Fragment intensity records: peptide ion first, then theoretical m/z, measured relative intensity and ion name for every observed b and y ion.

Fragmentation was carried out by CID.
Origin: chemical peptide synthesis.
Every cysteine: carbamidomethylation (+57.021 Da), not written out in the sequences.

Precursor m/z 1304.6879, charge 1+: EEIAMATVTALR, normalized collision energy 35
mz:460.288 ab:3 y4; mz:559.356 ab:3 y5; mz:574.254 ab:3 b5; mz:645.291 ab:2 b6; mz:660.404 ab:5 y6
mz:731.441 ab:7 y7; mz:746.339 ab:4 b7; mz:845.407 ab:2 b8; mz:862.482 ab:7 y8; mz:933.519 ab:5 y9
mz:946.455 ab:2 b9; mz:1017.492 ab:1 b10; mz:1046.603 ab:100 y10; mz:1130.576 ab:2 b11; mz:1175.645 ab:52 y11